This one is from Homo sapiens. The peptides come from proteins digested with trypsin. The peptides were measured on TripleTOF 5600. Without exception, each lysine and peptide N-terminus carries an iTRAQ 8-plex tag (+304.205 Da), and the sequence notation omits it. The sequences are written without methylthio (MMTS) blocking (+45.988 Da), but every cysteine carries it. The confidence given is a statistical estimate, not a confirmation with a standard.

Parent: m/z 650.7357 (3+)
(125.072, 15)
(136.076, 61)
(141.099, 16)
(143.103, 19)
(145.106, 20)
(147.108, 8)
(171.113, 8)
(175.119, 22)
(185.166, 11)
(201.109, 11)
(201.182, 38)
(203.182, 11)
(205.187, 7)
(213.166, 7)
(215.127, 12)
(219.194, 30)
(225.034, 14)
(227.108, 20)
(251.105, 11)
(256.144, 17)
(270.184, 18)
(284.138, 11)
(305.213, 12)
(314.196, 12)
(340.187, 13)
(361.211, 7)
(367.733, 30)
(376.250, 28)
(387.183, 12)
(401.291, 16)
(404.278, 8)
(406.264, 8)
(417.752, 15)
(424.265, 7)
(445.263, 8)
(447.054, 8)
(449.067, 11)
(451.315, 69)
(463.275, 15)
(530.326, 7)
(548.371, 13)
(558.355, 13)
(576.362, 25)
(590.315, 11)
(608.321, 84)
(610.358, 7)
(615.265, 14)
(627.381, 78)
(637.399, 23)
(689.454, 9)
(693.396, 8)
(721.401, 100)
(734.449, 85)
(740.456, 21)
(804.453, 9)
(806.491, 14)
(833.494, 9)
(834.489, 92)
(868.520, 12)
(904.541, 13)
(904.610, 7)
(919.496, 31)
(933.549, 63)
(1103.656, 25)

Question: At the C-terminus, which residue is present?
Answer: K, that is, lysine.

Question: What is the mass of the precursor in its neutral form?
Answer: It comes to 1949.185 Da, via (m/z − 1.00728) × 3.

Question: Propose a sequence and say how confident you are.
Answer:
1) TSDLIVLGLPWK 99%

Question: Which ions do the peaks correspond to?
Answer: b4 at 721.401, b5 at 834.489, y3 at 734.449, b3 at 608.321, y1 at 451.315, b6 at 933.549, y3²⁺ at 367.733, b8 at 1103.656, y2 at 637.399, PW-CO internal at 256.144, a5 at 806.491, y5 at 904.541, tag ion at 305.213, PW internal at 284.138, b3-H2O at 590.315, b1 at 406.264, LG internal at 171.113, y4²⁺ at 424.265

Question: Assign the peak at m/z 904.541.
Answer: That peak, m/z 904.541, is y5: the last 5 residues (GLPWK), charge 1+.

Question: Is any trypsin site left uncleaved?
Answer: It has none.